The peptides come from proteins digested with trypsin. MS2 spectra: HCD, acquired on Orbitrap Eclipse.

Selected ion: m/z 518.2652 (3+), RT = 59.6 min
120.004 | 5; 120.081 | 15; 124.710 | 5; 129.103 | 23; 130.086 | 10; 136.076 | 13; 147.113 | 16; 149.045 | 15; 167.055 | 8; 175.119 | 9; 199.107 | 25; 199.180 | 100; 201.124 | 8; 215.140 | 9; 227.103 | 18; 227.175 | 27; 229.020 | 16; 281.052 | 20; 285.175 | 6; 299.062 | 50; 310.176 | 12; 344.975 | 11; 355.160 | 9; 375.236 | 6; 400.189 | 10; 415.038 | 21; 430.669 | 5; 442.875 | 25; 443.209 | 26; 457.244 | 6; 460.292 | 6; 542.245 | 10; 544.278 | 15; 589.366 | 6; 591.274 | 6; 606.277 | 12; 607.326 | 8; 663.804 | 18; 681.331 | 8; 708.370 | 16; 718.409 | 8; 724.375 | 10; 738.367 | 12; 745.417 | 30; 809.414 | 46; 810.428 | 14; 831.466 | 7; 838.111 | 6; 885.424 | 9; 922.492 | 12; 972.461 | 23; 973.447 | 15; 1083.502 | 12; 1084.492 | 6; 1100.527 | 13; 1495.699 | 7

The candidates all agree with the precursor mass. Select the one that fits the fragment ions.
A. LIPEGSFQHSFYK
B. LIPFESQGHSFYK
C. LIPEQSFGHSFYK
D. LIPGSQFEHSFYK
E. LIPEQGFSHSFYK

(C)

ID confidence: 99%
Fragment matches:
imm F	120.08
y1-H2O	129.10
y1-NH3	130.09
imm Y	136.08
y1	147.11
int(PE-CO)	199.11
a2	199.18
int(PE)	227.10
b2	227.18
y2	310.18
int(PEQ)	355.16
y11+++	442.88
y7++	443.21
y3	457.24
y9-NH3++	542.25
y4	544.28
y10-H2O++	606.28
y11++	663.80
y5	681.33
y6	738.37
y7	885.42
y8	972.46
y9-NH3	1083.50
y9	1100.53